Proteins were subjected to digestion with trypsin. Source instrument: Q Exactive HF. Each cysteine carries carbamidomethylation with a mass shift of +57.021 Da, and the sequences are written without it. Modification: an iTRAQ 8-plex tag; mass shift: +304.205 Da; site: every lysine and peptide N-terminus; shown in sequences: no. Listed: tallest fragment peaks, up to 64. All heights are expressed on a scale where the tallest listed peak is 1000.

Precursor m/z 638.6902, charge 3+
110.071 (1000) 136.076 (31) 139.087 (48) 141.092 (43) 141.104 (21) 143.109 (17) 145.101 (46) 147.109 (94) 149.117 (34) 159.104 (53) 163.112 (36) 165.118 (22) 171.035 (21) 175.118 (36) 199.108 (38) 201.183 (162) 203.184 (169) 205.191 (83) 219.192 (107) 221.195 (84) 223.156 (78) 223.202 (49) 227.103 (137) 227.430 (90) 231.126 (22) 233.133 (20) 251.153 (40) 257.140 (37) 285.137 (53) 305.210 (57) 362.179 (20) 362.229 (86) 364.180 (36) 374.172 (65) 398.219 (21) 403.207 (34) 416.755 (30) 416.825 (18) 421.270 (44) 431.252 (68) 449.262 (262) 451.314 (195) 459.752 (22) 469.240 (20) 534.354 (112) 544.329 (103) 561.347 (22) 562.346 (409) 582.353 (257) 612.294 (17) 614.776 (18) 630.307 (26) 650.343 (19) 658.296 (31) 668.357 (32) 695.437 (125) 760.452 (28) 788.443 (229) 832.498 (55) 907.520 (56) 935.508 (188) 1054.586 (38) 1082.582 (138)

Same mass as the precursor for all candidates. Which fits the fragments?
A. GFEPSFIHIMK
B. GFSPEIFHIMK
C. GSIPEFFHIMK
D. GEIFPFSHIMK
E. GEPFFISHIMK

Answer: C
The b and y ions that match come to 7 for A, 8 for B, 11 for C, 7 for D and 7 for E.

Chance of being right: 0.90
Fragment annotation:
ion	m/z
Imm-H	110.071
internal PE-CO	199.108
internal PE	227.103
whole tag	305.210
b1	362.229
y4 2+	416.755
a2	421.270
b2-H2O	431.252
b2	449.262
y1	451.314
a3	534.354
b3-H2O	544.329
b3	562.346
y2	582.353
internal PEFFH	658.296
y8-NH3 2+	668.357
y3	695.437
b5	788.443
y4	832.498
b6	935.508
a7	1054.586
b7	1082.582